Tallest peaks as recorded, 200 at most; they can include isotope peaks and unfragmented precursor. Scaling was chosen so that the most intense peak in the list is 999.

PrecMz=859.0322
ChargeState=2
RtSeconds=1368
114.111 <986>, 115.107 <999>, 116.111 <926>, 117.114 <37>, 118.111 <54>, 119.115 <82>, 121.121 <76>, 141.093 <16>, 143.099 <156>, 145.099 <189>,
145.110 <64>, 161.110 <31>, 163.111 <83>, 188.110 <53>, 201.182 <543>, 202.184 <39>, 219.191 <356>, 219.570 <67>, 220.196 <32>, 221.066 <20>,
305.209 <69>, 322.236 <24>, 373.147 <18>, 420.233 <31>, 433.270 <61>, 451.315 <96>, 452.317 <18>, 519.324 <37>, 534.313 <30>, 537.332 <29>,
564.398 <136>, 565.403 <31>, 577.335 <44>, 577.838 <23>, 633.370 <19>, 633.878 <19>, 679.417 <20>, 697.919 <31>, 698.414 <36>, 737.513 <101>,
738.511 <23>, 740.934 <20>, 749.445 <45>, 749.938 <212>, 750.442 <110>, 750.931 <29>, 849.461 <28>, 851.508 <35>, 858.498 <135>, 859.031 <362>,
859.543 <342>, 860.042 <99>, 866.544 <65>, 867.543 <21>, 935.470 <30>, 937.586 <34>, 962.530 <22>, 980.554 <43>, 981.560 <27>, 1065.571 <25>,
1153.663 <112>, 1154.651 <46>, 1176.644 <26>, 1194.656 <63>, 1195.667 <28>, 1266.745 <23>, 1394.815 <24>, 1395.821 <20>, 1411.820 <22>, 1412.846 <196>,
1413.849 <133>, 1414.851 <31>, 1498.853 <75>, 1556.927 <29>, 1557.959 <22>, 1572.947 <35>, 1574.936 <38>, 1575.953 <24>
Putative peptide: (itraq8)-K(itraq8)EATDLK(itraq8), probability 98%
Modified residues: an iTRAQ 8-plex tag on the N-terminus, an iTRAQ 8-plex tag on K1 and an iTRAQ 8-plex tag on K7
Chemical formula: C55[13C]21H133N18[15N]3O22
Theoretical neutral mass: 1716.0550 Da
Intensity explained: 54%
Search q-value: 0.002
From protein: F-actin-capping protein subunit alpha (C7M84_018829, A0A3R7QCH9)
Organism: Penaeus vannamei
Precursor neutral mass: 1716.050 Da
What each peak is:
ion	m/z
reporter ion	114.111
reporter ion	115.107
reporter ion	116.111
reporter ion	117.114
reporter ion	118.111
reporter ion	119.115
reporter ion	121.121
whole tag	305.209
y1	451.315
y1 isotope	452.317
y2	564.398
y2 isotope	565.403
b5++	577.335
b5++ isotope	577.838
y3	679.417
b1	737.513
b1 isotope	738.511
y5	851.508
parent++	859.031
b2	866.544
b2 isotope	867.543
b3	937.586
y6-H2O	962.530
y6	980.554
y6 isotope	981.560
b5	1153.663
b6	1266.745

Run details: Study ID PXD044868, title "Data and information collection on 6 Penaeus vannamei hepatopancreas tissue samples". The biological source of the sample is Penaeus vannamei. Sample details: material: hepatopancreas; treatment: white spot syndrome virus infection; time: 12 h post infection. The protease used was trypsin. The mass spectrometer was Q Exactive HF.